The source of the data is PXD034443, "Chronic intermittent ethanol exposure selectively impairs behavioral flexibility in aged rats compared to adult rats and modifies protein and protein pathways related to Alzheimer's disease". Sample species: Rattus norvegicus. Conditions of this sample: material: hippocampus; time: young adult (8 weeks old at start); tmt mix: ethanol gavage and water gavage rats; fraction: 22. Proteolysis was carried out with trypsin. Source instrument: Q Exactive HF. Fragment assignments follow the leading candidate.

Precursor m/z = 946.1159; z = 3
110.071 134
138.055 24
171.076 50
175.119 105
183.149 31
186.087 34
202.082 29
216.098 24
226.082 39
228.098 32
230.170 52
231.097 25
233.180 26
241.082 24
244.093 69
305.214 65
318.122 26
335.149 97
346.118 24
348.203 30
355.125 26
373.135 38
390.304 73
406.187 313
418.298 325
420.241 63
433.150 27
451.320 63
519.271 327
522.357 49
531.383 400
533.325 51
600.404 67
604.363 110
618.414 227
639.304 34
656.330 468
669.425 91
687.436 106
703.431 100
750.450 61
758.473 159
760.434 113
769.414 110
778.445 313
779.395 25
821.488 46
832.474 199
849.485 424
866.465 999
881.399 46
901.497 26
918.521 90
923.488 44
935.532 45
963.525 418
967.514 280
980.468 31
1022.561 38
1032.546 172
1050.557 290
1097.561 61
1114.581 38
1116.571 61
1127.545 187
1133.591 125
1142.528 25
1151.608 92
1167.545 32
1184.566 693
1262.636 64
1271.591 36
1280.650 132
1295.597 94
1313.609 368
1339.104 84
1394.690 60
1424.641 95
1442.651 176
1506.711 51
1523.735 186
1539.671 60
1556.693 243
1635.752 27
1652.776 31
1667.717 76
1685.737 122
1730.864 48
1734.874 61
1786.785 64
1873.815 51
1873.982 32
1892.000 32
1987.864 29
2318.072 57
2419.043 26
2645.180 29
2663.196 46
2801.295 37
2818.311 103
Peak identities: 866.465: y7; 1184.566: y10; 656.330: y5; 849.485: b5; 963.525: b6; 531.383: b2; 1313.609: y11; 519.271: y4; 418.298: b1; 778.445: b4; 406.187: y3; 1050.557: b7; 967.514: y8; 1556.693: y13; 618.414: b3; 1127.545: y9; 1523.735: b11; 1442.651: y12; 1032.546: b7-H2O; 110.071: Imm-H; 1280.650: b9; 1133.591: b8-H2O; 1685.737: y14; 760.434: b4-H2O; 769.414: y6; 175.119: y1; 335.149: y2; 1424.641: y12-H2O; 1295.597: y11-H2O; 1151.608: b8; 1667.717: y14-H2O; 390.304: a1; 244.093: int EN; 600.404: b3-H2O; 305.214: cleaved tag; 1262.636: b9-H2O; 1786.785: y15; 750.450: a4; 1394.690: b10; 1539.671: y13-NH3; 2318.072: b18; 1873.815: y16; 1506.711: b11-NH3; 821.488: a5; 935.532: a6; 226.082: int EN-H2O; 373.135: int ENE; 1022.561: a7; 186.087: int AN; 639.304: y5-NH3; 1167.545: y10-NH3; 1652.776: b12; 348.203: int PLH; 2645.180: b21-NH3; 1987.864: y17; 202.082: int NS; 1635.752: b12-NH3; 433.150: int SC[Carbamidomethyl]AN; 2419.043: y21; 318.122: y2-NH3; 355.125: int ENE-H2O; 231.097: int TE; 216.098: int EN-CO; 346.118: int C[Carbamidomethyl]AN
Sequence: [TMTpro]-IISC[Carbamidomethyl]ANSTENEEGC[Carbamidomethyl]TPLHLAC[Carbamidomethyl]R
Assignment confidence: very strong, 99%
Close rivals: none
Monoisotopic mass: 2835.3274 Da
Error: -0.6 ppm
Explained intensity: 81%
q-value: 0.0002
Source protein: 85/88 kDa calcium-independent phospholipase A2 (Pla2g6, P97570)
Species: Rattus norvegicus